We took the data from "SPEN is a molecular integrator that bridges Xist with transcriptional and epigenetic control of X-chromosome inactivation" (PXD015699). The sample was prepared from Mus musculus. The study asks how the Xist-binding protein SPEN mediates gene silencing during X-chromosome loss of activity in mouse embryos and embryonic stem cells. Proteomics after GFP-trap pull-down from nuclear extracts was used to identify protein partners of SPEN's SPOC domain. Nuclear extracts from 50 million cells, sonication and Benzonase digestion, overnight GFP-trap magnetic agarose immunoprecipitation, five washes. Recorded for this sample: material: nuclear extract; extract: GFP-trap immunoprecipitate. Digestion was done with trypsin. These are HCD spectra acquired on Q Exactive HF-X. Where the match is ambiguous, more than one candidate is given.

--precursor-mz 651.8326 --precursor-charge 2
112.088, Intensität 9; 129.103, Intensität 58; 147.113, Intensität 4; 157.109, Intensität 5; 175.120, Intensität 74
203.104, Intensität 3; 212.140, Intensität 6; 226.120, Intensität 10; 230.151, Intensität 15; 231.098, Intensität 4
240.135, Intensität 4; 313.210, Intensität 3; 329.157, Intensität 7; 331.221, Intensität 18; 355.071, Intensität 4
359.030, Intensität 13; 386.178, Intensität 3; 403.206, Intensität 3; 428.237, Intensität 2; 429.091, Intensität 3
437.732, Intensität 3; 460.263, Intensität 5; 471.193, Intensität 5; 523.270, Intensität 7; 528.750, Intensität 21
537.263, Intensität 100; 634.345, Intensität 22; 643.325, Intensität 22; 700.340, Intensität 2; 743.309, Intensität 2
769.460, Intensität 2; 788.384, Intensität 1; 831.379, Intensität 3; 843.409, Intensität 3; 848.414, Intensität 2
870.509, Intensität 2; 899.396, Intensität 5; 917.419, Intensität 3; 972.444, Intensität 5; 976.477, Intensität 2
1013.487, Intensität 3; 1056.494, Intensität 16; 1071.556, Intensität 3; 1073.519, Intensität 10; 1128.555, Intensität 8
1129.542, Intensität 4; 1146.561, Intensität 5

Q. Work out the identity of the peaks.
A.
m/z 175.120: y1
m/z 331.221: y2
m/z 460.263: y3
m/z 848.414: y6
m/z 976.477: y7
m/z 1073.519: y8
m/z 537.263: y8^2
m/z 230.151: b2
m/z 843.409: b7
m/z 972.444: b8
m/z 1128.555: b9
m/z 157.109: y1-18
m/z 313.210: y2-18
m/z 700.340: y5-17
m/z 831.379: y6-17
m/z 1056.494: y8-17
m/z 528.750: y8-17^2
m/z 212.140: b2-18
m/z 643.325: precursor-17^2
m/z 226.120: int(PQ)
m/z 743.309: int(PQMQEE)
m/z 112.088: immonium R-17

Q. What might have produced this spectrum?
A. TKPQMQEERR (99%)

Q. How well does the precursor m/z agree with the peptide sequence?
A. m/z (calc) = 651.8328; error = -0.3 ppm.

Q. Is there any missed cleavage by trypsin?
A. 1, on the C-terminal side of R9.

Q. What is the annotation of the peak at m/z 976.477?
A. The annotation at m/z 976.477 is y7, which stands for the last 7 residues (QMQEERR), charge 1+.

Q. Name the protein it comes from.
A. U5 small nuclear ribonucleoprotein 200 kDa helicase (Snrnp200, Q6P4T2), residues 59 to 68.